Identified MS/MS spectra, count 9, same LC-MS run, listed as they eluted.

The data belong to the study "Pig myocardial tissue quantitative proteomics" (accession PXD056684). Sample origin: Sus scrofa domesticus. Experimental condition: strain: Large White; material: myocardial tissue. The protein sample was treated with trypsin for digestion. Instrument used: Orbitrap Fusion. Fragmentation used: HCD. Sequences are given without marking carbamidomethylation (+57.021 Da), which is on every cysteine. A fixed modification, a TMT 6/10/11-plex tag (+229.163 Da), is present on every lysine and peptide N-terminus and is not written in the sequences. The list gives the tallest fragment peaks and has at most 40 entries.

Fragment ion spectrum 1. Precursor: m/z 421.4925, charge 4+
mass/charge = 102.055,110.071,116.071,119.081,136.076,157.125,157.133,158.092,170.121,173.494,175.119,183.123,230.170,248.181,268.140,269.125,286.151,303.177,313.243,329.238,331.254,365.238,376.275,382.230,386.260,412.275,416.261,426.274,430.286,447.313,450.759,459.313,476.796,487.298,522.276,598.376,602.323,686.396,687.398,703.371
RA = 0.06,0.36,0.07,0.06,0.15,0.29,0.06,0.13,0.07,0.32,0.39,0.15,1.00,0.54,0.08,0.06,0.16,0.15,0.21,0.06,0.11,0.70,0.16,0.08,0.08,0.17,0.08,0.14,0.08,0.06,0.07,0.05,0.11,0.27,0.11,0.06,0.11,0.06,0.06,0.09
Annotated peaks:
175.119 → y1
303.177 → y2
416.261 → y3
487.298 → y4
602.323 → y5
703.371 → y6
426.274 → b3 2+
158.092 → y1-NH3
286.151 → y2-NH3
102.055 → imm. E
136.076 → imm. Y
230.170 → cleaved tag
Peptide: TKYETDAIQR, confident
Error: +0.2 ppm | Bonds covered: 7 of 9 | Observed mass: 1681.941 Da | Order not shown by the fragments: T1-Y3

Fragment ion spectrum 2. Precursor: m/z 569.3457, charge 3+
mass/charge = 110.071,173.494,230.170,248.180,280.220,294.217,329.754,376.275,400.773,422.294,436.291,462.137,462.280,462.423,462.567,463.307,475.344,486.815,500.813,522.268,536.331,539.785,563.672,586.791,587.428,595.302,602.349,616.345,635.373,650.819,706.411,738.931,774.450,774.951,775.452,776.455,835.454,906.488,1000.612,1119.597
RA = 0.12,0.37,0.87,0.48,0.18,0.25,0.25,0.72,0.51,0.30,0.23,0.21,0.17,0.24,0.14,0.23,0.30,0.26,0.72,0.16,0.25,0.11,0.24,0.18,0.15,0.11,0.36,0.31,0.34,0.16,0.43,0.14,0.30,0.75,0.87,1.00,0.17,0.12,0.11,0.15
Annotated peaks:
376.275 → y1
475.344 → y2
635.373 → y3
706.411 → y4
835.454 → y5
906.488 → y6
1119.597 → y8
587.428 → b1
294.217 → b1 2+
400.773 → b3 2+
436.291 → b4 2+
1000.612 → b5
500.813 → b5 2+
536.331 → b6 2+
616.345 → b7 2+
563.672 → parent-NH3 3+
230.170 → cleaved tag
Peptide: KVNAEACVK, confident
Error: -0.7 ppm | Bonds covered: 7 of 8 | Observed mass: 1705.015 Da | Order not shown by the fragments: V2-N3

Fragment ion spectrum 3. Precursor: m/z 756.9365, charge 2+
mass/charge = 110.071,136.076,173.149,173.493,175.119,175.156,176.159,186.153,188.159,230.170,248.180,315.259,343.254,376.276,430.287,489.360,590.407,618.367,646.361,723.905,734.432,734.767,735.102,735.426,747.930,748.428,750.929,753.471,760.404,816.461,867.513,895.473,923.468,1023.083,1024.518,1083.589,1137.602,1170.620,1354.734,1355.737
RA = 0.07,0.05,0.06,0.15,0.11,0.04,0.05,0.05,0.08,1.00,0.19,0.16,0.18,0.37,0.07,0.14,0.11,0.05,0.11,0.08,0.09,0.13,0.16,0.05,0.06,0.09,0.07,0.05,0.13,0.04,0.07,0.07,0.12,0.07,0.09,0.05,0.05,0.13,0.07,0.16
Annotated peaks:
376.276 → y1
489.360 → y2
590.407 → y3
753.471 → y4
867.513 → y5
1083.589 → y7
1170.620 → y8
343.254 → b1
430.287 → b2
646.361 → b4
760.404 → b5
923.468 → b6
1024.518 → b7
1137.602 → b8
315.259 → a1
618.367 → a4
895.473 → a6
747.930 → parent-H2O 2+
748.428 → parent-NH3 2+
136.076 → imm. Y
230.170 → cleaved tag
Peptide: LSSENYTLK, confident
Error: -1.1 ppm | Bonds covered: 7 of 8 | Observed mass: 1511.858 Da | Order not shown by the fragments: S3-E4

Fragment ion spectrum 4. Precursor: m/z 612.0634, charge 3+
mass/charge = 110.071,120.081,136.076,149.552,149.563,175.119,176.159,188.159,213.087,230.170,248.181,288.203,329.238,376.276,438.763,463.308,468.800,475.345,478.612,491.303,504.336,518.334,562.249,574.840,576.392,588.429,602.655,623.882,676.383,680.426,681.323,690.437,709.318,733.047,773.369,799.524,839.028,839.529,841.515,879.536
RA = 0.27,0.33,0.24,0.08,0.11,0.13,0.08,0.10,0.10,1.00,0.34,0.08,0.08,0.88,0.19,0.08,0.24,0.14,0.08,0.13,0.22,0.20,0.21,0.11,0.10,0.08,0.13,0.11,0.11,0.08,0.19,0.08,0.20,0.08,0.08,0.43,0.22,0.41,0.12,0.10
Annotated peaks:
376.276 → y1
475.345 → y2
588.429 → y3
799.524 → y5
468.800 → b4 2+
518.334 → b5 2+
623.882 → b7 2+
680.426 → b8 2+
120.081 → imm. F
230.170 → cleaved tag
Peptide: TTFKVPNLVK, confident
Error: -0.7 ppm | Bonds covered: 5 of 9 | Observed mass: 1833.168 Da | Order not shown by the fragments: T1-K4, P6-N7

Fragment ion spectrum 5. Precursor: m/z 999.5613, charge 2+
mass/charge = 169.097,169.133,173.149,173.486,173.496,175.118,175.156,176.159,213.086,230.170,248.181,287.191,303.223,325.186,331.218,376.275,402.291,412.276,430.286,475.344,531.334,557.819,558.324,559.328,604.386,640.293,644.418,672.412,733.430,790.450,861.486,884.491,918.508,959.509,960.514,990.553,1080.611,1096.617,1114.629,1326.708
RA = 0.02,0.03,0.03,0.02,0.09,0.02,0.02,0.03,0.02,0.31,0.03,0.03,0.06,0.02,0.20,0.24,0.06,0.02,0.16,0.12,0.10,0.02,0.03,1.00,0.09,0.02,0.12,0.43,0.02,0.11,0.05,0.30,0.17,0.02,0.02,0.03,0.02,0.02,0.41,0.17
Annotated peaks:
376.275 → y1
475.344 → y2
604.386 → y3
733.430 → y4
790.450 → y5
861.486 → y6
918.508 → y7
1114.629 → y9
557.819 → y9 2+
1326.708 → y11
331.218 → b1
430.286 → b2
559.328 → b3
672.412 → b4
884.491 → b6
1080.611 → b8
1096.617 → y9-H2O
412.276 → b2-H2O
303.223 → a1
402.291 → a2
531.334 → a3
644.418 → a4
990.553 → parent-H2O 2+
213.086 → int. PD
325.186 → int. PVGA
230.170 → cleaved tag
558.324 → y9 2+ M+1
Peptide: TVEIPDPVGAGEEVK, confident
Error: -0.3 ppm | Bonds covered: 12 of 14 | From protein: Protein-glutamine gamma-glutamyltransferase 2 (TGM2, A0A0B8RZZ6) | Observed mass: 1997.108 Da | Order not shown by the fragments: P5-D6, P7-V8

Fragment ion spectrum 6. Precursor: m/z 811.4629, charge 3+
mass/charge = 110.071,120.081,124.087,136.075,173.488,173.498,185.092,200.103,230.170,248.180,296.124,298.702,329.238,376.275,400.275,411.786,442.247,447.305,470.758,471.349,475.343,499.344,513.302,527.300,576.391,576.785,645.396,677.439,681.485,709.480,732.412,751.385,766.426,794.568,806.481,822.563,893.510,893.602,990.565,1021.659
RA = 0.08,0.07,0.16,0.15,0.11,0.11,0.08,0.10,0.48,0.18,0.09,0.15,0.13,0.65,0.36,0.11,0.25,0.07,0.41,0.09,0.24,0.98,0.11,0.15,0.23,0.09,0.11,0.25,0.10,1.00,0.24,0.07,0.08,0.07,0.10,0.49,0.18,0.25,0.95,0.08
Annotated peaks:
376.275 → y1
475.343 → y2
576.391 → y3
677.439 → y4
806.481 → y5
893.510 → y6
990.565 → y7
329.238 → b1
400.275 → b2
499.344 → b3
709.480 → b5
822.563 → b6
893.602 → b7
1021.659 → b8
471.349 → a3
681.485 → a5
794.568 → a6
185.092 → int. PS
200.103 → int. AQ
136.075 → imm. Y
230.170 → cleaved tag
Peptide: VAVPLIAQGNSYPSETTVK, confident
Error: -2.4 ppm | Bonds covered: 14 of 18 | Observed mass: 2431.367 Da | Order not shown by the fragments: P4-L5, G9-Y12

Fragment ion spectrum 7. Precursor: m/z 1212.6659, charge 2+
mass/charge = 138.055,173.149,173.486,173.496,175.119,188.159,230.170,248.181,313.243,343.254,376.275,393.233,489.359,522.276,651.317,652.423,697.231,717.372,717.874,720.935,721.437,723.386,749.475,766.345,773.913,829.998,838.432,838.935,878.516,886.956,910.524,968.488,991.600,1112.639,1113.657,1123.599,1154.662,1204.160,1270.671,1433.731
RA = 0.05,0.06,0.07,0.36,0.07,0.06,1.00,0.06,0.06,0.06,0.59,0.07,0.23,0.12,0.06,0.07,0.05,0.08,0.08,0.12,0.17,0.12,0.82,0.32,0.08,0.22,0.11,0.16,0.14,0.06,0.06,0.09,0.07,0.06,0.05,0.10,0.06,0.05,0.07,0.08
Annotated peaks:
376.275 → y1
489.359 → y2
652.423 → y3
749.475 → y4
878.516 → y5
991.600 → y6
1154.662 → y7
829.998 → y9 2+
393.233 → b1
522.276 → b2
651.317 → b3
766.345 → b4
1123.599 → b5
1270.671 → b6
1433.731 → b7
717.372 → b7 2+
773.913 → b8 2+
838.432 → b9 2+
886.956 → b10 2+
968.488 → b11 2+
1204.160 → parent-NH3 2+
230.170 → cleaved tag
717.874 → b7 2+ M+1
838.935 → b9 2+ M+1
Peptide: YEEDKFYLEPYLK, confident
Error: -2.5 ppm | Bonds covered: 12 of 12 | From protein: Cytochrome b-c1 complex subunit 7 (UQCRB, A0A4X1U2M7) | Observed mass: 2423.317 Da | Order not shown by the fragments: none

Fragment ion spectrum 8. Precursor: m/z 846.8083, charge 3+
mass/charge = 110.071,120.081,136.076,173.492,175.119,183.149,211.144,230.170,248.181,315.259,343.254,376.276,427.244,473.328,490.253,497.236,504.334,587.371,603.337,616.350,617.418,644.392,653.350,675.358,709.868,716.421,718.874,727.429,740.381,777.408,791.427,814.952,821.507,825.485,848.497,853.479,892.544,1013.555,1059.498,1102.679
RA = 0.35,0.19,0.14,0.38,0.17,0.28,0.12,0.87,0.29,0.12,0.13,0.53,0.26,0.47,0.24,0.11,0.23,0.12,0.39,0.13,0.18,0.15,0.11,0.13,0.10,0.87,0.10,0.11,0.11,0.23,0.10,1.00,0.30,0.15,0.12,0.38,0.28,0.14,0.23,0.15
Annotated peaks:
376.276 → y1
504.334 → y2
617.418 → y3
821.507 → y5
892.544 → y6
1102.679 → y8
490.253 → b2
603.337 → b3
716.421 → b4
853.479 → b5
427.244 → b5 2+
675.358 → b10 2+
718.874 → b11 2+
709.868 → b11-H2O 2+
825.485 → a5
183.149 → int. PL-CO
211.144 → int. PL
497.236 → int. PLGND
110.071 → imm. H
120.081 → imm. F
230.170 → cleaved tag
Peptide: MELLHPLGNDSPIAGFLQK, confident
Error: -2.0 ppm | Bonds covered: 11 of 18 | Observed mass: 2537.403 Da | Order not shown by the fragments: M1-E2, P6-D10, P12-I13, G15-F16

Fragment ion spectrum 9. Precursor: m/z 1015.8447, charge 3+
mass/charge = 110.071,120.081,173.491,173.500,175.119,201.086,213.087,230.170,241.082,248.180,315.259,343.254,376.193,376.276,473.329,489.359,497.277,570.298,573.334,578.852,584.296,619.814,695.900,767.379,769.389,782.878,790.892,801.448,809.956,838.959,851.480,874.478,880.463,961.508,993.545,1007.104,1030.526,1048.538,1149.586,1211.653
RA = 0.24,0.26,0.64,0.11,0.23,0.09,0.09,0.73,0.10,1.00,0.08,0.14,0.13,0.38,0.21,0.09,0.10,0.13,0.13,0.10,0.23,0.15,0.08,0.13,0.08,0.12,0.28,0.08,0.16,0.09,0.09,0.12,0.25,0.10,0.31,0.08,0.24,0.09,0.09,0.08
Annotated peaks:
175.119 → y1
376.193 → y3
874.478 → y8
961.508 → y9
1048.538 → y10
1149.586 → y11
767.379 → b5
880.463 → b6
993.545 → b7
1211.653 → b9
1030.526 → y10-H2O
120.081 → imm. F
230.170 → cleaved tag
Peptide: EFSSSLLFAEEEGLQTSSSGLQLSNR, fairly confident
Error: -0.6 ppm | Bonds covered: 10 of 25 | Observed mass: 3044.512 Da | Order not shown by the fragments: E1-S5, F8-A9, E10-Q15, S19-L23, S24-N25